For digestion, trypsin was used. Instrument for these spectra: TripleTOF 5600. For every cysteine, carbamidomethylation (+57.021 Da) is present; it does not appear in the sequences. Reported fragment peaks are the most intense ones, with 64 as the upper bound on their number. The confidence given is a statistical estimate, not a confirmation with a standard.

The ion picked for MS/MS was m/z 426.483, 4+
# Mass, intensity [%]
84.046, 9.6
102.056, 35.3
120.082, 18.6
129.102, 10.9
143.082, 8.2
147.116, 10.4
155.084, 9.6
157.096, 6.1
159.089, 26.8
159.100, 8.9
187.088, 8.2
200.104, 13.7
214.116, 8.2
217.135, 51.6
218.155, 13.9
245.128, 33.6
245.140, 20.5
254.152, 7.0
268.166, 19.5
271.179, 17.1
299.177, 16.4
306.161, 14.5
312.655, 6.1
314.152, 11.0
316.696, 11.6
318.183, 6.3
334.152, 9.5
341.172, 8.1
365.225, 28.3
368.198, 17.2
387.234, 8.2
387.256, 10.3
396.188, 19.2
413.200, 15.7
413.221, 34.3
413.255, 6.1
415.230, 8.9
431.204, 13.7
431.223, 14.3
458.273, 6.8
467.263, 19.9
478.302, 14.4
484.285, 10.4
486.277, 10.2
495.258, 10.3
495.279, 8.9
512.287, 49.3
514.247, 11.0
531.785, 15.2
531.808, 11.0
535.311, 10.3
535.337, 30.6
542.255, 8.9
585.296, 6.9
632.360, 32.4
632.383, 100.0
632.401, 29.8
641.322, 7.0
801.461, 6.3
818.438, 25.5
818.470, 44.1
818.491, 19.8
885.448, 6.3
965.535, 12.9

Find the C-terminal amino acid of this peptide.
That is lysine (K).

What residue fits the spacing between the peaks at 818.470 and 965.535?
The distance between the peaks is 147.065, which fits the residue mass of phenylalanine (F), 147.068.

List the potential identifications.
AAGVNVEPFWPGLFAK (prob. 99%)

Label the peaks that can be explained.
84.046 is imm. E-H2O | 102.056 is imm. E | 120.082 is imm. F | 129.102 is y1-H2O+ | 143.082 is b2+ | 147.116 is y1+ | 155.084 is internal PG | 159.089 is imm. W | 200.104 is b3+ | 217.135 is internal PF-CO | 218.155 is y2+ | 245.128 is internal PF | 268.166 is y5++ | 271.179 is a4+ | 299.177 is b4+ | 316.696 is y6++ | 318.183 is internal GLF | 365.225 is y3+ | 396.188 is b5-NH3+ | 413.221 is b5+ | 478.302 is y4+ | 486.277 is internal PGLFA | 495.258 is b6-NH3+ | 512.287 is b6+ | 531.785 is y9++ | 535.337 is y5+ | 632.383 is y6+ | 641.322 is b7+ | 818.470 is y7+ | 885.448 is b9+ | 965.535 is y8+

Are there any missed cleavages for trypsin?
No missed cleavages.

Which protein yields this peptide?
Large ribosomal subunit protein P1 (RPLP1, P05386), residues 34 to 49.